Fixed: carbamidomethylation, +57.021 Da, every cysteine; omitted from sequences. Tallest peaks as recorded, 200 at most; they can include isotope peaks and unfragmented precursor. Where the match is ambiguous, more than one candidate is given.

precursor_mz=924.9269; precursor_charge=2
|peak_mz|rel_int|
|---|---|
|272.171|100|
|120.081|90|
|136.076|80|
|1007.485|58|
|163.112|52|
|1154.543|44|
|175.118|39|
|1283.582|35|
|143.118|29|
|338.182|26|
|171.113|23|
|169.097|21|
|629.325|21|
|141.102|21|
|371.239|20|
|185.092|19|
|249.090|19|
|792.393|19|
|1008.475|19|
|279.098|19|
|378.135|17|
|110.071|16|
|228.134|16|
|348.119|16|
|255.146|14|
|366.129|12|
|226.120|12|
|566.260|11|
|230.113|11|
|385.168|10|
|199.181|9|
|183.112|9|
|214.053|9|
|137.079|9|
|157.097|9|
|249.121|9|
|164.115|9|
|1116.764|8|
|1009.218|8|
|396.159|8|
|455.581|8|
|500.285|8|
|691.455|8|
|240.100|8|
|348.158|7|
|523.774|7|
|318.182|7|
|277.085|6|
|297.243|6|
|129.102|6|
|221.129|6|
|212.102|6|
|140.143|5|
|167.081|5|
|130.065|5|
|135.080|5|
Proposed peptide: GIFTM[Oxidation]EFSQYEEVPR (near certain)
Mods: oxidation on M5; Error: -0.4 ppm; Bond coverage: 11 of 14; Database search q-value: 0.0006; Protein: Elongation factor G (fusA, Q31PV4); Protein's organism: Synechococcus elongatus; Observed mass: 1847.839 Da
Peaks accounted for: 120.081: Imm-F; 136.076: Imm-Y; 137.079: Imm-Y isotope; 143.118: a2+; 171.113: b2+; 175.118: y1+; 221.129: int(FT-CO); 249.090: int(TM[Oxidation]); 249.121: int(FT); 255.146: y2-NH3+; 272.171: y2+; 277.085: int(M[Oxidation]E); 318.182: b3+; 371.239: y3+; 378.135: int(TM[Oxidation]E); 396.159: int(FTM[Oxidation]); 500.285: y4+; 566.260: b5+; 629.325: y5+; 792.393: y6+; 1007.485: y8+; 1154.543: y9+; 1283.582: y10+

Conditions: Sample origin: Synechococcus elongatus PCC 7942 = FACHB-805. The sample: strain: PCC 7942; material: cells; genotype: sucrose export strain (CscB-SPS); extract: streptavidin-enriched biotinylated proteins; comparison: RpaA-APEX2 bait versus parent strain without fusion. The enzyme used for digestion was trypsin. Acquisition instrument: Q Exactive. Fragments with a clear isotope pattern were recalculated as singly charged ions.